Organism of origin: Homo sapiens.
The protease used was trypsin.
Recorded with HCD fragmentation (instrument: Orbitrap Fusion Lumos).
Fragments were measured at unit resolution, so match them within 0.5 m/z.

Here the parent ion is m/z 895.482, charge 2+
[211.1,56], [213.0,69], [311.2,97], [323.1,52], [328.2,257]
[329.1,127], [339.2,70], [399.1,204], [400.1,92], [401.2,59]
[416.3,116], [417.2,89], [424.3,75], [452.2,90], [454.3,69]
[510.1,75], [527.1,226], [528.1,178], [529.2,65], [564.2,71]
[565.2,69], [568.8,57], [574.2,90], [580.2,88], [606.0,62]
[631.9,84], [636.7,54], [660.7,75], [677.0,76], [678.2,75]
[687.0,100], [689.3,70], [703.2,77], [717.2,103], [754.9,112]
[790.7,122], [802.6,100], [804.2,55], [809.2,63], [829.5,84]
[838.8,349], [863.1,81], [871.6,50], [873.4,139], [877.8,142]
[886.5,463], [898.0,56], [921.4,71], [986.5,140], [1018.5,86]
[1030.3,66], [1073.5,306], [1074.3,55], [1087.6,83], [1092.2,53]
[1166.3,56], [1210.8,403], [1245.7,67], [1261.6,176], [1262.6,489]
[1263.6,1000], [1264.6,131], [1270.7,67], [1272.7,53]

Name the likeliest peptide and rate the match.
LPAGLQHSLAVEAEAQR
How sure: near certain

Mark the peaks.
211.1: b2
311.2: a4
339.2: b4
424.3: a5
452.2: b5
574.2: y5
580.2: b6
606.0: y11++
689.3: a7
703.2: y6
717.2: b7
754.9: y14++
790.7: y15++
802.6: y7
838.8: y16++
873.4: y8
886.5: precursor-H2O++
986.5: y9
1073.5: y10
1087.6: b11
1210.8: y11
1270.7: b13-NH3

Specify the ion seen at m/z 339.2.
m/z 339.2 is due to b4, that is, the first 4 residues (LPAG), charge 1+.